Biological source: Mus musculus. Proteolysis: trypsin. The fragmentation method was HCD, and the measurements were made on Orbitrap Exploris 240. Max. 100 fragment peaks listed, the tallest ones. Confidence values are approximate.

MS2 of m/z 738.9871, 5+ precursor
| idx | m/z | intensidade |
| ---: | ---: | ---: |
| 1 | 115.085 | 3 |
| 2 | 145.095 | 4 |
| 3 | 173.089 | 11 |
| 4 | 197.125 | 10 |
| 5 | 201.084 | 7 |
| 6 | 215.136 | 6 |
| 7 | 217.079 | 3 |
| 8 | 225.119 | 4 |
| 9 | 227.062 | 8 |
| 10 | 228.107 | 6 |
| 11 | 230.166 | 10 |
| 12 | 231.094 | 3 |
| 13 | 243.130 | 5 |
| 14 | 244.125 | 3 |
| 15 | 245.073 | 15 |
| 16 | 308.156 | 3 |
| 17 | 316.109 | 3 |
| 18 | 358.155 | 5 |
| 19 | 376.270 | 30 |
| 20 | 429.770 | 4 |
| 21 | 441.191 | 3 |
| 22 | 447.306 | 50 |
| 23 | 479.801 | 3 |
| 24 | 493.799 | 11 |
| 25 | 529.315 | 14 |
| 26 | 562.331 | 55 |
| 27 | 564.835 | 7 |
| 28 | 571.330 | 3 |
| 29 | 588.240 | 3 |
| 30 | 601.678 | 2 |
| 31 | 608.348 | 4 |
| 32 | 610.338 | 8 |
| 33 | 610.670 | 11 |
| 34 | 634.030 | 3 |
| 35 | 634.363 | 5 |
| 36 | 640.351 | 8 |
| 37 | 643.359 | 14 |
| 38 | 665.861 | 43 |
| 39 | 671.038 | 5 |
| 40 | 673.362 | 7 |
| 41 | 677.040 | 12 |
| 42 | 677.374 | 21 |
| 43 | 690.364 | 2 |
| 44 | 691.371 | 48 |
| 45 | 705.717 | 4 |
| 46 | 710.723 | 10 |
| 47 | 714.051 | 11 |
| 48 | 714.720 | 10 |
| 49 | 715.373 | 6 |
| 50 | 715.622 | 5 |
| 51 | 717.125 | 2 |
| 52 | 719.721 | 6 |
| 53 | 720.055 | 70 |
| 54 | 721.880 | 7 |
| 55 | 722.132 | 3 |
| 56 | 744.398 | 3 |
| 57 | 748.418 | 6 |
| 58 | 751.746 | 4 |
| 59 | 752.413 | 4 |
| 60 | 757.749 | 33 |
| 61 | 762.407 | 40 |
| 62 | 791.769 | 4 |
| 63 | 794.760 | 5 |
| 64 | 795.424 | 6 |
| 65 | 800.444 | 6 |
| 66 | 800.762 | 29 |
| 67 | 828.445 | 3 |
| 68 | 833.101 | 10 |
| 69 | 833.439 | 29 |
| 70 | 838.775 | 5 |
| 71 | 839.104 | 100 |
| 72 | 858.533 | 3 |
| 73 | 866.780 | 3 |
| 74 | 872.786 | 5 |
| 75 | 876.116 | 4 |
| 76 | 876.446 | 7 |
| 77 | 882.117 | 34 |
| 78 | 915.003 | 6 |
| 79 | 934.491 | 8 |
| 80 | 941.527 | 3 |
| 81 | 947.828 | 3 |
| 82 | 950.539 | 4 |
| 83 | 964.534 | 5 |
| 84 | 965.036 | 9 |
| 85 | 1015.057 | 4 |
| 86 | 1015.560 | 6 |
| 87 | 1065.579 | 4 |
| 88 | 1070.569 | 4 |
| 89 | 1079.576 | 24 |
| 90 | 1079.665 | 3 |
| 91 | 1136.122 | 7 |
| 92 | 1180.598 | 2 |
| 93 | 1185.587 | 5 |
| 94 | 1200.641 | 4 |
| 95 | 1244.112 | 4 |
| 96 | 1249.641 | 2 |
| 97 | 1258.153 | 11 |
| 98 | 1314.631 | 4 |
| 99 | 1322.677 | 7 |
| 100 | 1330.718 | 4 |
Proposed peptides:
  [TMT6plex]-K[TMT6plex]AAEQAASDLRTQVTELEDELTAAEDAK[TMT6plex] 0.99
Formula: C148[13C]12H267N38[15N]3O57; Calculated mass: 3689.9568 Da; Precursor mass error: -15.6 ppm; Bond coverage: 22 of 27; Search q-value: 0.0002; Organism: Mus musculus
Matched peaks: 145.095 is int TA-28 | 173.089 is int TA | 197.125 is int LT-18 | 201.084 is int AE | 215.136 is int LT | 217.079 is int ED-28 | 225.119 is int EL-18 | 227.062 is int ED-18 | 230.166 is tag ion | 231.094 is int TE | 243.130 is int EL | 244.125 is int TAA | 245.073 is int ED | 316.109 is int AED | 358.155 is int LED | 376.270 is y1 | 429.770 is b4^2+ | 447.306 is y2 | 493.799 is b5^2+ | 529.315 is b6^2+ | 562.331 is y3 | 564.835 is b7^2+ | 608.348 is b8^2+ | 610.338 is b13^3+ | 610.670 is b13^3+ iso1 | 643.359 is b14^3+ | 665.861 is b9^2+ | 673.362 is y4-18 | 677.040 is b15^3+ | 677.374 is b15^3+ iso1 | 691.371 is y4 | 720.055 is b16^3+ | 744.398 is y5-18 | 757.749 is b17^3+ | 762.407 is y5 | 800.444 is b11^2+ | 800.762 is b18^3+ | 833.439 is y6 | 839.104 is b19^3+ | 858.533 is b4 | 882.117 is b20^3+ | 915.003 is b13^2+ | 934.491 is y7 | 964.534 is b14^2+ | 965.036 is b14^2+ iso1 | 1015.057 is b15^2+ | 1015.560 is b15^2+ iso1 | 1070.569 is b16-18^2+ | 1079.576 is b16^2+ | 1136.122 is b17^2+ | 1200.641 is b18^2+ | 1249.641 is b19-17^2+ | 1258.153 is b19^2+ | 1322.677 is b20^2+ | 1330.718 is b9